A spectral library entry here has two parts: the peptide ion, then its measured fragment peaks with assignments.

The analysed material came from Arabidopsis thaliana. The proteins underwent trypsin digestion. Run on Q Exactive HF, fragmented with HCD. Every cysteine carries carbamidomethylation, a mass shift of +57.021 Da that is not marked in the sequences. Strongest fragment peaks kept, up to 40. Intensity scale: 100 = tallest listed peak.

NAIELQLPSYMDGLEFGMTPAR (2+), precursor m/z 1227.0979
158.092 : 4 a2+ / 175.120 : 3 y1+ / 185.743 : 4 / 186.088 : 16 b2+ / 242.149 : 8 LQ internal / 243.134 : 7 IE internal / 271.177 : 3 a3+ / 299.172 : 41 b3+ / 302.100 : 17 / 343.209 : 15 y3+
353.182 : 8 ELQ-H2O internal / 367.235 : 8 / 371.192 : 14 ELQ internal / 410.202 : 7 b4-H2O+ / 411.186 : 3 b4-NH3+ / 428.215 : 44 b4+ / 444.256 : 10 y4+ / 484.278 : 8 IELQ internal / 523.288 : 7 b5-H2O+ / 524.275 : 4 b5-NH3+
538.261 : 4 / 541.301 : 25 b5+ / 556.274 : 7 / 632.318 : 4 y6+ / 635.302 : 3 / 651.349 : 4 b6-H2O+ / 652.332 : 17 b6-NH3+ / 669.357 : 32 b6+ / 754.430 : 8 / 765.419 : 13 b7-NH3+
779.386 : 10 y7+ / 782.443 : 24 b7+ / 1078.535 : 19 y10+ / 1193.569 : 4 y11+ / 1324.591 : 11 y12+ / 1671.754 : 100 y15+ / 1784.840 : 15 y16+ / 1786.811 : 3 / 1912.917 : 7 y17+ / 1913.896 : 3
Match probability: 99%